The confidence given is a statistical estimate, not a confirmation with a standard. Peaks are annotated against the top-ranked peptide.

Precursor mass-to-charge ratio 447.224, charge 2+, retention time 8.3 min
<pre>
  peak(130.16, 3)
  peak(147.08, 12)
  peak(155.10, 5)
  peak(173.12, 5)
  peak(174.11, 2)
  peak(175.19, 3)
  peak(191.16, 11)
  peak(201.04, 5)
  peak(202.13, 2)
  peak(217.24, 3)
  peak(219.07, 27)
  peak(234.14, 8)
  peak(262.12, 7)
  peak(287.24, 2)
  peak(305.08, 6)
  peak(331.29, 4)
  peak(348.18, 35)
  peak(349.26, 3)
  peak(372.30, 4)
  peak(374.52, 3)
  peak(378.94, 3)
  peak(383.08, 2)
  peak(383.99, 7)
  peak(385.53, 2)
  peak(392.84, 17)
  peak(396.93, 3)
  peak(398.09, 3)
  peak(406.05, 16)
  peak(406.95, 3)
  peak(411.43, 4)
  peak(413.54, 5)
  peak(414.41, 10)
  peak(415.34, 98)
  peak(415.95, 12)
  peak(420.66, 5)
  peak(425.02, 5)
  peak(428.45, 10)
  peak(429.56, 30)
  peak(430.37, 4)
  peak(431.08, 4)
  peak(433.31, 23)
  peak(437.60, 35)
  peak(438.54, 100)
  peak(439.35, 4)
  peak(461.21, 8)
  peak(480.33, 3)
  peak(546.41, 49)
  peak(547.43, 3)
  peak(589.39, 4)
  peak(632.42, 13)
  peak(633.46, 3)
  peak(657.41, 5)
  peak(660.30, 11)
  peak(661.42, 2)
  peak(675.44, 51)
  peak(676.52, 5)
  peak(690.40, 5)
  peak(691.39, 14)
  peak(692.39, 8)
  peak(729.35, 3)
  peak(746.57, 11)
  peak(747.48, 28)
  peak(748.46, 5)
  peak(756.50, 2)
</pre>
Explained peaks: {"y1-NH3+": 130.16, "y1+": 147.08, "a2+": 191.16, "b2-H2O+": 201.04, "b2+": 219.07, "y2+": 234.14, "y3-H2O+": 287.24, "b3+": 348.18, "y4+": 433.31, "precursor-H2O++": 438.54, "b4+": 461.21, "y5+": 546.41, "y5+ 13C": 547.43, "b5+": 589.39, "a6+": 632.42, "y6-H2O+": 657.41, "b6+": 660.30, "b6+ 13C": 661.42, "y6+": 675.44, "y6+ 13C": 676.52, "y7+": 746.57, "b7+": 747.48, "b7+ 13C": 748.46}
ID: M[Oxidation]AELKASQ, probability 99%
Modifications: oxidation on M1 | Elemental formula: C36H64N10O14S | Calculated monoisotopic mass: 892.4324 Da | Stretches of unproven order: none

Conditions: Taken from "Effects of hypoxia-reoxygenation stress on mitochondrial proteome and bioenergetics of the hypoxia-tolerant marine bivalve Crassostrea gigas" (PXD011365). The sample was sourced from Magallana gigas. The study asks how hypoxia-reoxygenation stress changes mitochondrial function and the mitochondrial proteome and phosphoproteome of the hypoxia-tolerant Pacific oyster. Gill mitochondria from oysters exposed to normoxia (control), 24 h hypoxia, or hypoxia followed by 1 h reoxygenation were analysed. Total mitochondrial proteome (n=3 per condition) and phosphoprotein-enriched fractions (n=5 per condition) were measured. Experimental condition: material: gill mitochondria. Proteins were subjected to digestion with trypsin. The technique used to fragment the peptides was CID. Low-resolution MS/MS; allow 0.5 m/z on fragment masses.